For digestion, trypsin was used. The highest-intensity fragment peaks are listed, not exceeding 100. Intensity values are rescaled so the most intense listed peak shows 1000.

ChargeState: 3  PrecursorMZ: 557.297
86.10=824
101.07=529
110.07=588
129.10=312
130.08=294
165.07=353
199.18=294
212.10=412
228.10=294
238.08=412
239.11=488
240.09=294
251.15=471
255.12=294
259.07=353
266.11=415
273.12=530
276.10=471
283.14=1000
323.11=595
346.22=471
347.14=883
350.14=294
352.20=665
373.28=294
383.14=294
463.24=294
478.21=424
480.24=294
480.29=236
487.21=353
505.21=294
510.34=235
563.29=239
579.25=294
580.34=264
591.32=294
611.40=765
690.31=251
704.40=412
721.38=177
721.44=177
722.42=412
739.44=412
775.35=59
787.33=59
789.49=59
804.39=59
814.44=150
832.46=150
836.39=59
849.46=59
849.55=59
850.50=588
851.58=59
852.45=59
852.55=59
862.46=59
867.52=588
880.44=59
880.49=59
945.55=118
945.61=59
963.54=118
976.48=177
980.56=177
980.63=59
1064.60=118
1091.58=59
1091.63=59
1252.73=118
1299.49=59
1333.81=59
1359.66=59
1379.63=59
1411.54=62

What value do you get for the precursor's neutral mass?
Neutral mass: 1668.869 Da; formula: (m/z − 1.00728) × 3.

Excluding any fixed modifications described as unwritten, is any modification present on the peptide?
Yes. Modification(s): oxidation on M1.

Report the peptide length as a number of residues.
Residues: 15.

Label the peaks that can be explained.
86.10: imm L/I
101.07: imm Q
110.07: imm H
129.10: y1-H2O
130.08: y1-NH3
212.10: b2-CH4SO
259.07: b2-NH3
273.12: int(SGQ)
276.10: b2
283.14: b3-CH4SO
347.14: b3
352.20: int(THL)
373.28: y3
487.21: b5-H2O
505.21: b5
510.34: y4
611.40: y5
690.31: b7
721.44: y6-H2O
722.42: y6-NH3
739.44: y6
849.46: y7-H2O
850.50: y7-NH3
867.52: y7
963.54: y8-NH3
980.56: y8
1091.63: y9-NH3
1252.73: y11

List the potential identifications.
1. M(ox)QAASGQLQQTHLLK (0.99)

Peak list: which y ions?
y3, y4, y5, y6, y7, y8 and y11.

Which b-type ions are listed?
b2, b3, b5 and b7.

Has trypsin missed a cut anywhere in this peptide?
Missed sites: 0.

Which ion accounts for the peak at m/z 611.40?
It is y5 at m/z 611.40: the last 5 residues (THLLK), charge 1+.